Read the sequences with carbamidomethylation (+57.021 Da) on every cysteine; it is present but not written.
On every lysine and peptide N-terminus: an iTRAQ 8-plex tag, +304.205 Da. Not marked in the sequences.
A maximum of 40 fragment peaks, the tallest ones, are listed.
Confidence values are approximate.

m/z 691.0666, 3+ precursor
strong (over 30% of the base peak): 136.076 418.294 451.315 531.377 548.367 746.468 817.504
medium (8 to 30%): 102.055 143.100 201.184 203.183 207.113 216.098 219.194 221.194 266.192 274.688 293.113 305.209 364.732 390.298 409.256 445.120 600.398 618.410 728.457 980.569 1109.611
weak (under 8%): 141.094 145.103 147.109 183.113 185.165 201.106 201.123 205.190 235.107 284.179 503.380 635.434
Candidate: LISQAYEVLSDPK [99%]
Precursor mass error: -2.1 ppm | Neutral mass: 2070.178 Da | Order not fixed by the main ion series: V8-D11
Fragment matches: 102.055 imm(E), 136.076 imm(Y), 183.113 int IS-H2O, 201.123 int IS, 207.113 int AY-CO, 216.098 int SQ, 235.107 int AY, 274.688 y2++, 293.113 int YE, 305.209 tag ion, 390.298 a1, 418.294 b1, 451.315 y1, 503.380 a2, 531.377 b2, 548.367 y2, 600.398 b3-H2O, 618.410 b3, 728.457 b4-H2O, 746.468 b4, 817.504 b5, 980.569 b6, 1109.611 b7

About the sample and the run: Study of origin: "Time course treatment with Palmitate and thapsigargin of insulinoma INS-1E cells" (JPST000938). Taxon: Rattus rattus. Conditions of this sample: material: INS-1E insulinoma cells; strain: INS-1E. Protease: trypsin. MS2 spectra: HCD, acquired on LTQ Orbitrap Velos.